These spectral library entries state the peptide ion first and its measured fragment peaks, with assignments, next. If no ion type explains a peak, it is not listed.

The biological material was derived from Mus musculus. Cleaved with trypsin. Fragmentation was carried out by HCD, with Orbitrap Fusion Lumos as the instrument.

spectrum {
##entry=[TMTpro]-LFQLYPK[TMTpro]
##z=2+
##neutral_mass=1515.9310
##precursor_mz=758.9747
| MZ | relative abundance | annotation |
| :--- | :--- | :--- |
| 120.081 | 11 | imm. F |
| 136.076 | 6 | imm. Y |
| 276.135 | 4 | int. FQ |
| 305.215 | 26 | intact tag |
| 389.218 | 5 | int. FQL |
| 390.304 | 17 | a1 |
| 418.299 | 40 | b1 |
| 451.321 | 22 | y1 |
| 537.374 | 3 | a2 |
| 548.374 | 100 | y2 |
| 565.368 | 21 | b2 |
| 665.430 | 6 | a3 |
| 693.427 | 42 | b3 |
| 711.438 | 23 | y3 |
| 778.517 | 9 | a4 |
| 806.511 | 40 | b4 |
| 824.523 | 8 | y4 |
| 935.556 | 4 | y5-NH3 |
| 941.581 | 11 | a5 |
| 952.573 | 3 | y5 |
| 969.575 | 34 | b5 |
| 1099.655 | 7 | y6 |
}
ID confidence: high, 99%